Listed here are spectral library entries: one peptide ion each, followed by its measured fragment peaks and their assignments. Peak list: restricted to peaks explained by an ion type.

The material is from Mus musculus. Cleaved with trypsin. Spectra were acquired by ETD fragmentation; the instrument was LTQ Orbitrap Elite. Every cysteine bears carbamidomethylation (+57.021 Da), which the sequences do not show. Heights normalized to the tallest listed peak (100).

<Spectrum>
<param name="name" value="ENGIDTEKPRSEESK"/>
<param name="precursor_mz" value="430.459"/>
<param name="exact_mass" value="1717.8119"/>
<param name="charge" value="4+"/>
<peaks>
<peak Mz="131.094" I="31.8" ion="z1"/>
<peak Mz="218.125" I="61.1" ion="z2"/>
<peak Mz="261.118" I="33.2" ion="c2"/>
<peak Mz="347.168" I="71.8" ion="z3"/>
<peak Mz="472.748" I="37.1" ion="z8 2+"/>
<peak Mz="476.212" I="67.7" ion="z4"/>
<peak Mz="537.272" I="28.8" ion="z9 2+"/>
<peak Mz="546.249" I="55.7" ion="c5"/>
<peak Mz="579.294" I="54.0" ion="c10 2+"/>
<peak Mz="587.796" I="91.6" ion="z10 2+"/>
<peak Mz="622.815" I="63.5" ion="c11 2+"/>
<peak Mz="623.312" I="71.7" ion="c11 2+ M+1"/>
<peak Mz="645.315" I="80.0" ion="z11 2+"/>
<peak Mz="647.301" I="43.9" ion="c6"/>
<peak Mz="687.334" I="51.4" ion="c12 2+"/>
<peak Mz="730.356" I="63.4" ion="z13 2+"/>
<peak Mz="751.855" I="100.0" ion="c13 2+"/>
<peak Mz="787.380" I="39.3" ion="z14 2+"/>
<peak Mz="795.378" I="59.4" ion="c14 2+"/>
<peak Mz="1290.617" I="33.6" ion="z11+H"/>
</peaks>
</Spectrum>
Certainty: 0.99